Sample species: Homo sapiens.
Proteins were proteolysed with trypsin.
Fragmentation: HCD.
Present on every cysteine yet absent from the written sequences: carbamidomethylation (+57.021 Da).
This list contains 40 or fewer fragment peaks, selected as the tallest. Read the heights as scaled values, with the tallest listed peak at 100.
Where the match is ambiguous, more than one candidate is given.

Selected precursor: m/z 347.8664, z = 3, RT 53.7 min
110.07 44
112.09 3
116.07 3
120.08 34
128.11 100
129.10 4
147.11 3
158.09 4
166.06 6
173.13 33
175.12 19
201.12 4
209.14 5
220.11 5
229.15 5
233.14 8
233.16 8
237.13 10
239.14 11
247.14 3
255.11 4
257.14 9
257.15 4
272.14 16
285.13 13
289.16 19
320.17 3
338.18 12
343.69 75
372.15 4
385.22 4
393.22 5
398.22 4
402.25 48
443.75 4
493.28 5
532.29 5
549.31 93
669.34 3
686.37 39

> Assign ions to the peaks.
{"110.07": "H immonium", "112.09": "R-NH3 immonium", "120.08": "F immonium", "128.11": "a1", "158.09": "y1-NH3", "173.13": "int(TV-CO)", "175.12": "y1", "201.12": "int(TV)", "209.14": "int(VH-CO)", "229.15": "a2", "237.13": "int(VH)", "239.14": "b2-H2O", "247.14": "b4^2", "257.14": "int(HF-CO)", "257.15": "b2", "272.14": "y2-NH3", "285.13": "int(HF)", "289.16": "y2", "320.17": "int(TVH-H2O)", "338.18": "int(TVH)", "343.69": "y5^2", "385.22": "y3-NH3", "393.22": "y6^2", "398.22": "int(HFI)", "402.25": "y3", "443.75": "y7^2", "493.28": "b4", "532.29": "y4-NH3", "549.31": "y4", "669.34": "y5-NH3", "686.37": "y5"}

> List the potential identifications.
(ac)-ITVHFINR
ID confidence: confident, 99%

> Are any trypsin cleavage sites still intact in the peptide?
Missed cleavages: none.

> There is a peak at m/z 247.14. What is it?
m/z 247.14 is labelled b4^2, which refers to the first 4 residues (ITVH), charge 2+.